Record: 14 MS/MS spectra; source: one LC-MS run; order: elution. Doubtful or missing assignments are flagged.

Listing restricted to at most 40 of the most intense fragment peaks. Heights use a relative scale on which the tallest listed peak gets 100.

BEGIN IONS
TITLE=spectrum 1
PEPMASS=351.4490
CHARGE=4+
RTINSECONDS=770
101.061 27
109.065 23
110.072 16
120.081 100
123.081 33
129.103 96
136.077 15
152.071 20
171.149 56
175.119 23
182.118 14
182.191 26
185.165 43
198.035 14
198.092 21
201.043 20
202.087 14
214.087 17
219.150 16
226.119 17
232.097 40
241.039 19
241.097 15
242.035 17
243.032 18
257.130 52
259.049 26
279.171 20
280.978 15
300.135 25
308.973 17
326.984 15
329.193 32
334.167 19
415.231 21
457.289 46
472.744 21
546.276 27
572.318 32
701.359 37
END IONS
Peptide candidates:
1. LVVFDKEDKGPR	0.99
Chemical formula: C63H103N17O19 | Precursor error: +3.8 ppm | Protein: DNA-directed RNA polymerase subunit beta (rpoB, A0A0K2GAJ6) | Residues: 106-117 | Protein's organism: Nitrospira moscoviensis | Measured neutral mass: 1401.767 Da
Labelled peaks: 120.081: imm(F), 457.289: y4, 185.165: a2, 701.359: y6, 329.193: y3, 572.318: y5, 546.276: y9^2+, 175.119: y1, 415.231: y7^2+, 472.744: y8^2+

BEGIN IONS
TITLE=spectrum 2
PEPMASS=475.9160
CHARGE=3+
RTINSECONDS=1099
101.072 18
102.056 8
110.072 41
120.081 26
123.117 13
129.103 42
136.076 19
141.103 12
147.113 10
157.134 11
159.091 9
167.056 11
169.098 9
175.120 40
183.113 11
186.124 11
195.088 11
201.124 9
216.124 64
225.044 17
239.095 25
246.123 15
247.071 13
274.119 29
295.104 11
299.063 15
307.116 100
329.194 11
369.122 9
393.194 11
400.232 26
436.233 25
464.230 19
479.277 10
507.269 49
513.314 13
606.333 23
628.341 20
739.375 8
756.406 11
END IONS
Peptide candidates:
1. HGLQAVQDLAAM[+15.9949]R	0.99
Chemical formula: C59H100N20O19S | Precursor error: +4.7 ppm | Protein: Stress-induced protein (NITMOv2_2080, A0A0K2GD28) | Residues: 133-145 | Protein's organism: Nitrospira moscoviensis | Measured neutral mass: 1424.726 Da
Labelled peaks: 507.269: b5, 110.072: imm(H), 175.120: y1, 400.232: y4-64, 436.233: b4, 606.333: b6, 628.341: y6-64, 464.230: y4, 101.072: imm(Q), 513.314: y5-64, 329.194: y3-64, 195.088: b2, 393.194: y3, 756.406: y7-64, 479.277: a5

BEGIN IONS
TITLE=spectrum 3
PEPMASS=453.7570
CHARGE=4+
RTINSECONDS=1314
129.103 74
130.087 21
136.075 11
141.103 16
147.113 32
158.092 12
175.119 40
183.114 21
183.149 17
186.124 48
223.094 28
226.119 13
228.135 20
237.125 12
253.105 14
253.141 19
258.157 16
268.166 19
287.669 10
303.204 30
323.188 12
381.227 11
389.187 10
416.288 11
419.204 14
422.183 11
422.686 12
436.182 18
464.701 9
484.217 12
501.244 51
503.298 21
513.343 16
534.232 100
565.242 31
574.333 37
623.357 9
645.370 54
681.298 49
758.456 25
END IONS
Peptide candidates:
1. LNAAGKEAEGILAAAKER	0.90
Chemical formula: C77H134N24O26 | Precursor error: +4.8 ppm | Protein: ATP synthase subunit b (atpF, A0A0K2GI75) | Residues: 71-88 | Protein's organism: Nitrospira moscoviensis | Measured neutral mass: 1810.999 Da
Labelled peaks: 645.370: y6, 175.119: y1, 574.333: y5, 758.456: y7, 503.298: y4, 228.135: b2, 323.188: y6^2+, 158.092: y1-17, 287.669: y5^2+

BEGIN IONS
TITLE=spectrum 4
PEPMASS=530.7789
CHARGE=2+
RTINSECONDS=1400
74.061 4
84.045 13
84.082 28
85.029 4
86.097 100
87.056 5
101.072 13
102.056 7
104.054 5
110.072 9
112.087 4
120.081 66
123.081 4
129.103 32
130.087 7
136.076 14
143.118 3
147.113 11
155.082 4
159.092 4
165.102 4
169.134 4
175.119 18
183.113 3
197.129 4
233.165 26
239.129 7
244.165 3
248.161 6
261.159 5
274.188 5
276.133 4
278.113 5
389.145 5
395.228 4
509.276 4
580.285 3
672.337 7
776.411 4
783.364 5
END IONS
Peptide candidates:
1. LFQYNFTK	0.99
Chemical formula: C52H73N11O13 | Precursor error: +4.1 ppm | Protein: Uncharacterized protein (NITMOv2_1383, A0A0K2GA37) | Residues: 103-110 | Protein's organism: Nitrospira moscoviensis | Measured neutral mass: 1059.543 Da
Labelled peaks: 86.097: imm(L/I), 120.081: imm(F), 129.103: y1-18, 84.082: imm(K-17), 233.165: a2, 136.076: imm(Y), 101.072: imm(Q), 84.045: imm(Q-17), 147.113: y1, 130.087: y1-17, 672.337: y5, 248.161: y2, 783.364: y6-17, 87.056: imm(N), 278.113: int. YN, 261.159: b2, 509.276: y4, 395.228: y3, 74.061: imm(T), 276.133: int. FQ

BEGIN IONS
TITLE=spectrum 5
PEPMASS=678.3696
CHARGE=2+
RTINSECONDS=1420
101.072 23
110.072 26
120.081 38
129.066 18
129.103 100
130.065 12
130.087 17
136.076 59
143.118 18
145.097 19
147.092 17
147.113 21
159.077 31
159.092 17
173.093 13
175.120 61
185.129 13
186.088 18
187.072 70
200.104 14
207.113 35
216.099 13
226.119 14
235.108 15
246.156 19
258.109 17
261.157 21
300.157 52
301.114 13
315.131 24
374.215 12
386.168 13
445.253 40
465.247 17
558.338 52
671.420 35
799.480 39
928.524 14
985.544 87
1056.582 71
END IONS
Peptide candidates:
1. DAIAGEQIIAQAR	0.99
Chemical formula: C57H98N18O20 | Precursor error: +3.1 ppm | Protein: Uncharacterized protein (NITMOv2_3785, A0A0K2GGW2) | Residues: 33-45 | Protein's organism: Nitrospira moscoviensis | Measured neutral mass: 1354.725 Da
Labelled peaks: 985.544: y9, 1056.582: y10, 187.072: b2, 175.120: y1, 558.338: y5, 300.157: b3, 445.253: y4, 799.480: y7, 671.420: y6, 159.077: a2, 315.131: int. GEQ, 101.072: imm(Q), 246.156: y2, 129.066: int. AG, 258.109: int. EQ, 200.104: int. AQ, 928.524: y8, 386.168: int. AGEQ, 185.129: int. AI, 374.215: y3

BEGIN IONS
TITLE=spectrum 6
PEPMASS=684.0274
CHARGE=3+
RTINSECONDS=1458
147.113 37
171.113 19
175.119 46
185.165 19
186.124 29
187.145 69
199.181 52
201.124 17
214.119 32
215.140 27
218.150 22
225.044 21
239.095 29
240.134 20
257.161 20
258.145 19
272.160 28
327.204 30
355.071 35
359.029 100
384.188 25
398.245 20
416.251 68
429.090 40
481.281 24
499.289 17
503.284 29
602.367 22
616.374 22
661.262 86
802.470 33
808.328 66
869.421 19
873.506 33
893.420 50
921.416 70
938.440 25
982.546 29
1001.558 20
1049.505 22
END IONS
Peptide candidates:
1. RMEEDFIKQASVLSPTAK	0.99
Chemical formula: C89H148N24O29S | Precursor error: +1.9 ppm | Protein: Putative Outer membrane chaperone Skp (Modular protein) (NITMOv2_3539, A0A0K2GG71) | Residues: 133-150 | Protein's organism: Nitrospira moscoviensis | Measured neutral mass: 2049.060 Da
Labelled peaks: 661.262: b5, 921.416: b7, 416.251: y4, 808.328: b6, 893.420: a7, 147.113: y1, 802.470: y8, 873.506: y9, 503.284: y5, 218.150: y2, 1049.505: b8, 616.374: y6, 240.134: int. ASV-18, 398.245: y4-18, 1001.558: y10, 258.145: int. ASV, 201.124: y2-17

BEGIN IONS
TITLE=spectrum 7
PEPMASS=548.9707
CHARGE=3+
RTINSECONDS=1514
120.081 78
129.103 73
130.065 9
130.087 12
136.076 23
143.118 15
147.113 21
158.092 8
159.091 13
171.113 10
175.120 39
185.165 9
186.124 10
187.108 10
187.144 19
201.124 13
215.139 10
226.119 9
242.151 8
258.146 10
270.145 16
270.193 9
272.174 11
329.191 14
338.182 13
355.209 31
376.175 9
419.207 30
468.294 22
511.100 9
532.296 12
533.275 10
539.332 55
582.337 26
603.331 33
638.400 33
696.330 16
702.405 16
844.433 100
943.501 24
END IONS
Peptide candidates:
1. RLPASGFDVVALPM[+15.9949]R	0.99
Chemical formula: C73H121N21O20S | Precursor error: +5.2 ppm | Protein: Putative cyclase (NITMOv2_2228, A0A0K2GCQ4) | Residues: 244-258 | Protein's organism: Nitrospira moscoviensis | Measured neutral mass: 1643.890 Da
Labelled peaks: 844.433: b8, 120.081: imm(F), 539.332: y5-64, 175.120: y1, 603.331: y5, 638.400: y6-64, 355.209: y3-64, 419.207: y3, 582.337: b6, 943.501: b9, 468.294: y4-64, 702.405: y6, 143.118: int. VA-28, 532.296: y4, 171.113: int. VA, 270.193: b2, 158.092: y1-17

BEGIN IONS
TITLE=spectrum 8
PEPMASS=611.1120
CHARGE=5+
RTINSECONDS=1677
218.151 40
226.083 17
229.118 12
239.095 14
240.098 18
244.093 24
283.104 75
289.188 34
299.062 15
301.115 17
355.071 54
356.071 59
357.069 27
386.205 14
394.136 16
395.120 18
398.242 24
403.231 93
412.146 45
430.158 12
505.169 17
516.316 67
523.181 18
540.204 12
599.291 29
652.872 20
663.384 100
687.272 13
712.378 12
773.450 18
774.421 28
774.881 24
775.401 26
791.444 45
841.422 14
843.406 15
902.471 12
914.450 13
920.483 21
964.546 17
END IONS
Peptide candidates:
1. QRNAELEAQLAAAHSEASGLLTASGERDR	0.60
Measured neutral mass: 3050.524 Da
Labelled peaks: 599.291: b5, 774.881: y15^2+, 843.406: y16^2+, 841.422: b7, 914.450: y18^2+, 712.378: b6

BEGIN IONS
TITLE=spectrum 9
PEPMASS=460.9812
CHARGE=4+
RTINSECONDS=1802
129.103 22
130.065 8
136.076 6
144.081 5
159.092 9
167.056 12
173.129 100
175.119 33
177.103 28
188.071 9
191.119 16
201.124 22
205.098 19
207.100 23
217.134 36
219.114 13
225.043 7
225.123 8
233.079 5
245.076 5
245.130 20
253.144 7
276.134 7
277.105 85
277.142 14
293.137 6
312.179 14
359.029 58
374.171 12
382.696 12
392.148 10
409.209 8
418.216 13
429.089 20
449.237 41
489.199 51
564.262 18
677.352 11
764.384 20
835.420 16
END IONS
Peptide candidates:
1. SLPFEDLGFASLDHHR	0.99
Chemical formula: C83H121N23O25 | Precursor error: +2.9 ppm | Protein: PurE domain-containing protein (NITMOv2_0481, A0A0K2G8K9) | Residues: 29-44 | Protein's organism: Nitrospira moscoviensis | Measured neutral mass: 1839.896 Da
Labelled peaks: 173.129: a2, 489.199: int. PFED, 449.237: y3, 175.119: y1, 201.124: b2, 764.384: y6, 564.262: y4, 835.420: y7, 312.179: y2, 418.216: y7^2+, 382.696: y6^2+, 374.171: int. PFE, 677.352: y5, 392.148: int. FED, 409.209: y7-18^2+, 225.123: y3^2+, 276.134: int. GFA

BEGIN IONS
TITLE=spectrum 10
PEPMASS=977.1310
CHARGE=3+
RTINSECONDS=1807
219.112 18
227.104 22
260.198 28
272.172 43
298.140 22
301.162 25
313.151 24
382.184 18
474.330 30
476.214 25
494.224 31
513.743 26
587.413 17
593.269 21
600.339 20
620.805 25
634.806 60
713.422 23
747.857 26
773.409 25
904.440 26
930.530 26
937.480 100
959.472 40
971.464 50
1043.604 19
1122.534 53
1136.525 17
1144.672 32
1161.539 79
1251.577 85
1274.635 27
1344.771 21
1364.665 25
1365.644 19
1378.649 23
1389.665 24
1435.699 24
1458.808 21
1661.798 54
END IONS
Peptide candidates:
1. SGRYENYRIEPEAIEYGENFISHR	0.90
Chemical formula: C129H189N37O42 | Precursor error: -2.7 ppm | Measured neutral mass: 2928.371 Da
Labelled peaks: 1251.577: y10, 634.806: b10^2+, 1661.798: y14, 1122.534: y9, 971.464: parent-17^3+, 959.472: y8, 904.440: b15^2+, 747.857: b12^2+, 513.743: b8^2+, 773.409: y6, 1364.665: y11, 301.162: b3, 1435.699: y12, 298.140: int. PEA, 227.104: int. EP, 593.269: b5, 382.184: y3-17

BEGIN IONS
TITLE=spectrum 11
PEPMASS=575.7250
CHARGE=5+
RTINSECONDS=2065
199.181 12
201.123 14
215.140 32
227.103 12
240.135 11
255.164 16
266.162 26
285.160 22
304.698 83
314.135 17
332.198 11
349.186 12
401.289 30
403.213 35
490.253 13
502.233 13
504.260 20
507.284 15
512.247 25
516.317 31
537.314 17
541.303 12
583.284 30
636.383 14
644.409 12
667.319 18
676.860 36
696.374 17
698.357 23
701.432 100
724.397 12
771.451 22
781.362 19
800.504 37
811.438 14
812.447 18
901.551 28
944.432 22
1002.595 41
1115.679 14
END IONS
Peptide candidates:
1. HKTLGVEGVQFHPESILTTVGKDLLR	0.90
Chemical formula: C129H212N36O38 | Precursor error: +4.3 ppm | Protein: Aminodeoxychorismate synthase, subunit II (pabA, A0A0K2GDM0) | Residues: 157-182 | Protein's organism: Nitrospira moscoviensis | Measured neutral mass: 2873.589 Da
Labelled peaks: 701.432: y6, 1002.595: y9, 800.504: y7, 403.213: b8-17^2+, 516.317: y4, 401.289: y3, 901.551: y8, 266.162: b2, 771.451: y14^2+, 537.314: b5, 314.135: int. PES, 1115.679: y10, 201.123: int. SI, 636.383: b6, 227.103: int. PE, 644.409: y5
Probably mixed in: LTPGFEAPVLLAYSSR, charge 3, m/z 574.32; its peaks: 215.140: b2, 349.186: y3, 512.247: y4, 583.284: y5, 696.374: y6

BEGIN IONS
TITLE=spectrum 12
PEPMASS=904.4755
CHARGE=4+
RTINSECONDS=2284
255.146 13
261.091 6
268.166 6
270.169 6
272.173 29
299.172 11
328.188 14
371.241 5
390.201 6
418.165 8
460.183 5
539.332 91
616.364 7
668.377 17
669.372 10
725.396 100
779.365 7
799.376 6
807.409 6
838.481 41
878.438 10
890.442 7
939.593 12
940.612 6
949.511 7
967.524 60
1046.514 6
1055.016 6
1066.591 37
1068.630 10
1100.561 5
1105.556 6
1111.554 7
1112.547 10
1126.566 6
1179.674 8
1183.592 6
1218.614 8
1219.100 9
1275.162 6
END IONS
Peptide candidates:
1. VLDPLMHQLRNDEFKDDAINALVELGEPAVPR	0.90
Chemical formula: C159H256N44O50S | Precursor error: +4.6 ppm | Protein: HEAT repeat domain-containing protein (NITMOv2_1179, A0A0K2G9J4) | Residues: 146-177 | Protein's organism: Nitrospira moscoviensis | Measured neutral mass: 3613.873 Da
Labelled peaks: 725.396: y7, 539.332: y5, 967.524: y9, 838.481: y8, 1066.591: y10, 272.173: y2, 668.377: y6, 328.188: b3, 255.146: y2-17, 299.172: int. AIN, 669.372: b6, 1179.674: y11, 1218.614: b21^2+, 949.511: y9-18, 268.166: int. PAV, 270.169: y5^2+, 1275.162: b22^2+, 371.241: y3

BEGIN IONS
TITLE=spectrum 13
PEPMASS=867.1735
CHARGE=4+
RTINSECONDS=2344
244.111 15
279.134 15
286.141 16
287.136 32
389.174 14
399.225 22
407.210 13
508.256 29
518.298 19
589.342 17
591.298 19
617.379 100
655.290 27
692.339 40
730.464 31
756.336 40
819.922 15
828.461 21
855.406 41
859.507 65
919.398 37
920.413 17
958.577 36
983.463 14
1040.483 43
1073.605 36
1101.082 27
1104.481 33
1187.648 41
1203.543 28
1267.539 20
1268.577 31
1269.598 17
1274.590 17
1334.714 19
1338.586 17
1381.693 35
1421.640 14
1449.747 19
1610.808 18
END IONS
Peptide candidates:
1. TQGWETSFRYQIIKELFAYGQYTM[+15.9949]TMTR	0.90
Chemical formula: C157H233N39O46S2 | Precursor error: +3.3 ppm | Protein: Putative Vitamin B12 transporter BtuB (NITMOv2_1830, A0A0K2GBC1) | Residues: 537-564 | Protein's organism: Nitrospira moscoviensis | Measured neutral mass: 3464.665 Da
Labelled peaks: 1040.483: y9-64, 855.406: y7-64, 756.336: y6, 692.339: y6-64, 919.398: y7, 1104.481: y9, 287.136: b3, 508.256: y4, 1203.543: y10-64, 655.290: y5, 1267.539: y10, 518.298: int. YQII, 1610.808: b13, 1274.590: y11-64, 1338.586: y11, 983.463: y8-64, 407.210: y3

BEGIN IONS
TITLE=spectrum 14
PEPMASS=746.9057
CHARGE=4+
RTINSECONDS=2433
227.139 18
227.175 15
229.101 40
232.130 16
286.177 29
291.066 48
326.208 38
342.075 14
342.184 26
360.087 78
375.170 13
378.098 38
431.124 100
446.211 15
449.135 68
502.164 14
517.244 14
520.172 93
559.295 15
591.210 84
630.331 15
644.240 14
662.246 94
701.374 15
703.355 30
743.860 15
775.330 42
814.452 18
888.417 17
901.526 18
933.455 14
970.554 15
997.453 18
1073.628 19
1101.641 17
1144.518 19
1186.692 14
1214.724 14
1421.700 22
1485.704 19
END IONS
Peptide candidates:
1. TALLASRVNFLLSIPMLFFM[+15.9949]GAGSHFK	0.90
Chemical formula: C140H218N34O34S2 | Precursor error: +4.0 ppm | Protein: Urate oxidase N-terminal domain-containing protein (NITMOv2_4065, A0A0K2GHX6) | Residues: 169-195 | Protein's organism: Nitrospira moscoviensis | Measured neutral mass: 2983.594 Da
Labelled peaks: 703.355: y7, 286.177: b3, 1421.700: y13-64, 1144.518: y10, 1485.704: y13, 1073.628: b10, 997.453: y9, 933.455: y9-64, 1186.692: b11

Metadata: Material from Nitrospira moscoviensis was analysed. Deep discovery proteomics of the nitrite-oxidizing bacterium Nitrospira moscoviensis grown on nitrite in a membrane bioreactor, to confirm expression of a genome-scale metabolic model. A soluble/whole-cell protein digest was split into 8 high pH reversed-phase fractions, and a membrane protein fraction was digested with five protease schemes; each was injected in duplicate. Experimental condition: strain: M-1; genome: NZ_CP011801.1; material: cells; medium: NOB mineral salts medium with nitrite; setting: membrane bioreactor, steady state; extract: membrane protein fraction (DDM solubilised). Digestion protease: trypsin. Analysis was carried out on Q Exactive.